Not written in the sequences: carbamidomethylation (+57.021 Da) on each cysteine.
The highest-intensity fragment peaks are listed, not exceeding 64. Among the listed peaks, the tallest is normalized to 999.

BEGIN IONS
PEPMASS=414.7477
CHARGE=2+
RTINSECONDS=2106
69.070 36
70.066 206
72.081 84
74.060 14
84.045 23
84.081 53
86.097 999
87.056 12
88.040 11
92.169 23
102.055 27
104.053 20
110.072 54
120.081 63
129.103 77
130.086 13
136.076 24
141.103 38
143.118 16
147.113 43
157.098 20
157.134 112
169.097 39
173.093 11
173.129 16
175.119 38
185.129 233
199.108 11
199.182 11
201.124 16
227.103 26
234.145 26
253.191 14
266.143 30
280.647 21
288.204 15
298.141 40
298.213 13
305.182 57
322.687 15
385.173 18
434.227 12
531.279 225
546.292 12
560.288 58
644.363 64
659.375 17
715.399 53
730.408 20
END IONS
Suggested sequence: IAIPEASK (prob. 0.99)
Modified residues: none
Formula: C37H65N9O12
Calculated monoisotopic mass: 827.4753 Da
Precursor mass error: +6.7 ppm
Intensity explained: 77%
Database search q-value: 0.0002
Source protein: Dynactin subunit 3 (Dctn3, Q9Z0Y1)
Location: 76-83
Organism: Mus musculus
Observed mass: 827.481 Da
Peak labels:
* 70.066 = imm(P)
* 84.045 = imm(E-H2O)
* 84.081 = imm(K-NH3)
* 86.097 = imm(L/I)
* 102.055 = imm(E)
* 129.103 = y1-H2O
* 130.086 = y1-NH3
* 147.113 = y1
* 157.134 = a2
* 185.129 = b2
* 199.108 = int PE-CO
* 227.103 = int PE
* 234.145 = y2
* 266.143 = y5++
* 298.141 = int PEA
* 298.213 = b3
* 305.182 = y3
* 322.687 = y6++
* 385.173 = int PEAS
* 434.227 = y4
* 531.279 = y5
* 644.363 = y6
* 715.399 = y7

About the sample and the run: Organism(s): Mus musculus. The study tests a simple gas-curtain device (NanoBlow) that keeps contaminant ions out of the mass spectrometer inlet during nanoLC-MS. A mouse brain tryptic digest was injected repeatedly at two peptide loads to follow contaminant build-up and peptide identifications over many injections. Cleaved with trypsin. Precursors were fragmented using HCD; instrument: Q Exactive.